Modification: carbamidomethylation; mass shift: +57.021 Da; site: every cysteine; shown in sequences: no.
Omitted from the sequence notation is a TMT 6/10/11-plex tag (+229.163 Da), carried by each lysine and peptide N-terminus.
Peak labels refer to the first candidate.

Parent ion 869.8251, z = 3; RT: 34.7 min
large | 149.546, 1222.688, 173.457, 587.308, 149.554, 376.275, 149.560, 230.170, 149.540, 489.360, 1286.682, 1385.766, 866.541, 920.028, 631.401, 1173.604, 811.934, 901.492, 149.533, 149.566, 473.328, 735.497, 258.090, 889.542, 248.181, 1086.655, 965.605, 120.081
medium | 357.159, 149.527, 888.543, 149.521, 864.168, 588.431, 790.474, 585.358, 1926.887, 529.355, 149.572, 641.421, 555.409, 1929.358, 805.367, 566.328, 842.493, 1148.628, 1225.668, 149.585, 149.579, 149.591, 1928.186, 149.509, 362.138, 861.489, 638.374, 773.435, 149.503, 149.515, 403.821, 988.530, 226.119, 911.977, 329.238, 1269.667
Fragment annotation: [(376.275, "y1 +K"), (489.360, "y2 +L"), (588.431, "y3 +V"), (735.497, "y4 +F"), (866.541, "y5 +M"), (965.605, "y6 +V"), (1222.688, "y8 +PC"), (585.358, "b4"), (773.435, "b6 +ST"), (901.492, "b7 +Q"), (988.530, "b8 +S"), (1173.604, "b10 +QG"), (1286.682, "b11 +L"), (1385.766, "b12 +V"), (1269.667, "b11-NH3"), (357.159, "internal VPC"), (120.081, "imm(F)"), (230.170, "intact tag")]
Best hit: GQLGSTQSQGLVPCVMFVLK (prob. 0.90)
Mods: only the fixed ones
Error: +7.8 ppm
Share of listed intensity explained: 35%
Bond coverage: 13 of 19
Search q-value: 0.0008
Protein: Nucleoporin NUP188 (NUP188, Q5SRE5)
Organism: Homo sapiens

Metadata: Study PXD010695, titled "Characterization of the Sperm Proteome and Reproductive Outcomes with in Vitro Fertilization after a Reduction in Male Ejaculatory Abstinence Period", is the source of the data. Sample organism: Homo sapiens. Sperm proteins digested with trypsin; label-free LC-MS/MS proteomics and analysis of lysine modifications (trimethyl, butyryl, propionyl, malonyl). Recorded for this sample: material: sperm from semen; clinical group: normal. Protease: trypsin. Mass spectrometer: Orbitrap Fusion. Fragmentation method: HCD.